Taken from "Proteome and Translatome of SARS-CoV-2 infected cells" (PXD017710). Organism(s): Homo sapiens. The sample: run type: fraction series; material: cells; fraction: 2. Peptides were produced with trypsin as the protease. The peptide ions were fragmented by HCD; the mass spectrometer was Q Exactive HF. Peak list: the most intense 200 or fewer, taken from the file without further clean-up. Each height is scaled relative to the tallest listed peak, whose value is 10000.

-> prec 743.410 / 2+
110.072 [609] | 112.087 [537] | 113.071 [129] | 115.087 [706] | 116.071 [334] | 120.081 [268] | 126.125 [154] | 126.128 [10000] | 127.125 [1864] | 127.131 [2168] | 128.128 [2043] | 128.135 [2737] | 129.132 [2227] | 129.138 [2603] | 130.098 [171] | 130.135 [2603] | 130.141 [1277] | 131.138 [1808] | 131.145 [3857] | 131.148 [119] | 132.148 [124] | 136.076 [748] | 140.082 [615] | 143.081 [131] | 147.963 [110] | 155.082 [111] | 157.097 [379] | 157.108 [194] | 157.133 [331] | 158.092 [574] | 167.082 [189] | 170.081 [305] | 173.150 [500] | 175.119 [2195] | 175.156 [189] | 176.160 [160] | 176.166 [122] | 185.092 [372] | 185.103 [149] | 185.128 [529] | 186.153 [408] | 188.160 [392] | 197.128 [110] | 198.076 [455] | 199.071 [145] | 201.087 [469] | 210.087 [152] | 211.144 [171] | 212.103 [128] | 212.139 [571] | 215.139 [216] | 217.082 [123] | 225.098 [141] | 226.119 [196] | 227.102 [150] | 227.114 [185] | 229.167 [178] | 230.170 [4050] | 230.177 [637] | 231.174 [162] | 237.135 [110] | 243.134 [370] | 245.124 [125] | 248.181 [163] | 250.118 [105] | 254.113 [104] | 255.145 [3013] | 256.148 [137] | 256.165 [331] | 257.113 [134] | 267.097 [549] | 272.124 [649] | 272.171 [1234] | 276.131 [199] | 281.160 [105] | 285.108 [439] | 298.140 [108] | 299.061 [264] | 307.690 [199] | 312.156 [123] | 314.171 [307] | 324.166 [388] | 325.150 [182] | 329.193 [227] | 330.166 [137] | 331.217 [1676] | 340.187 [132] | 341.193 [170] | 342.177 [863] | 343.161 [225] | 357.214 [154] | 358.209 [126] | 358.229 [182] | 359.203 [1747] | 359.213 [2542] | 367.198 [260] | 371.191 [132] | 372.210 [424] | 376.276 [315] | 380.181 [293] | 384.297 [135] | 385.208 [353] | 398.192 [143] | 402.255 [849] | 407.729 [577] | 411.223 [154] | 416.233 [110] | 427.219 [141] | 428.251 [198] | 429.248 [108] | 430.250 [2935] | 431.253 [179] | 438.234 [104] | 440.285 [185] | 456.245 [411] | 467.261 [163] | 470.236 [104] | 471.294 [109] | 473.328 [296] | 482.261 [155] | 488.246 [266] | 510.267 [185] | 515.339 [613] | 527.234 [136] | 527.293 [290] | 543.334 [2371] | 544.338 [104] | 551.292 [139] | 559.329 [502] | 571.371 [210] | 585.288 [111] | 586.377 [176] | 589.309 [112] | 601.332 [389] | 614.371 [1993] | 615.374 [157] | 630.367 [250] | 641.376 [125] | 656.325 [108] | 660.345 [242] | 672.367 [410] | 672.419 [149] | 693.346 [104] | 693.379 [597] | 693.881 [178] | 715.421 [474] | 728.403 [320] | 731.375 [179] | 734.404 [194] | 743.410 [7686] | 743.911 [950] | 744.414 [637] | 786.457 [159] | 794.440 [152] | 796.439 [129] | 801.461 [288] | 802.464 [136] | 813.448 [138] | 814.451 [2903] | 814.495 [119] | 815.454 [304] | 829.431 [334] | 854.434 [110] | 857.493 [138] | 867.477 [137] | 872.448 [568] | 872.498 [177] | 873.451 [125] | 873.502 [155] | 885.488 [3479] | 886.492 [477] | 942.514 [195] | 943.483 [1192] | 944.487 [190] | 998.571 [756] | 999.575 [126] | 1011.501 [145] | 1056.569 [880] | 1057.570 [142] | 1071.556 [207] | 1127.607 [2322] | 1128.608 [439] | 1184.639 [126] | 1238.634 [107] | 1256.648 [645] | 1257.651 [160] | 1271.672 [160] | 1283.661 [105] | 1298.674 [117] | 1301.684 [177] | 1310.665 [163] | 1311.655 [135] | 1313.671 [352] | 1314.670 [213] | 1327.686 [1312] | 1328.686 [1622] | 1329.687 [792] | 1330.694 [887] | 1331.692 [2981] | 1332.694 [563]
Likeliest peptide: [TMT6plex]-EALAEAALESPR
Probability: 99%
Close rivals: nothing close
Mods: a TMT 6/10/11-plex tag on the N-terminus
Molecular formula: C61[13C]4H109N16[15N]O22
Calculated monoisotopic mass: 1484.8038 Da
Matched intensity: 74%
Protein's organism: Homo sapiens
Observed mass: 1484.805 Da
Order not shown by the fragments: none
Marked peaks:
126.128 reporter
743.410 precursor++
230.170 tag ion
131.145 reporter
885.488 b7+
255.145 y2-NH3+
430.250 b2+
814.451 b6+
128.135 reporter
129.138 reporter
130.135 reporter
359.213 b1+
543.334 b3+
1127.607 b9+
129.132 reporter
175.119 y1+
127.131 reporter
128.128 reporter
614.371 b4+
127.125 reporter
131.138 reporter
359.203 y3+
331.217 a1+
130.141 reporter
272.171 y2+
943.483 y9+
743.911 precursor++ isotope
1056.569 y10+
342.177 y3-NH3+
402.255 a2+
998.571 b8+
115.087 internal-AA-CO
272.124 internal-AEA
744.414 precursor++ 2nd isotope
515.339 a3+
158.092 y1-NH3+
872.448 y8+
112.087 imm. R-NH3
185.128 internal-AL
886.492 b7+ isotope
201.087 internal-AE
1128.608 b9+ isotope
372.210 y7++
672.367 y6+
601.332 y5+
157.097 internal-SP-CO
185.092 internal-SP
243.134 internal-LE
385.208 internal-ALAE
256.165 internal-ALA
157.133 internal-AL-CO
314.171 internal-LAE
815.454 b6+ isotope
488.246 y4+
343.161 internal-AEAA
215.139 internal-LE-CO
734.404 precursor-H2O++
157.108 y1-H2O+
944.487 y9+ isotope
167.082 internal-SP-H2O
431.253 b2+ isotope
586.377 a4+
341.193 y3-H2O+
231.174 tag ion isotope
786.457 a6+
615.374 b4+ isotope
126.125 reporter
199.071 internal-ES-H2O
1057.570 y10+ isotope
427.219 internal-LESP
857.493 a7+
330.166 internal-LES
867.477 b7-H2O+
256.148 y2-NH3+ isotope
143.081 internal-AA
796.439 b6-H2O+
999.575 b8+ isotope
873.451 y8+ isotope
132.148 reporter isotope
312.156 internal-LES-H2O
217.082 internal-ES
131.148 reporter
854.434 y8-H2O+
544.338 b3+ isotope
254.113 internal-AEA-H2O
470.236 y4-H2O+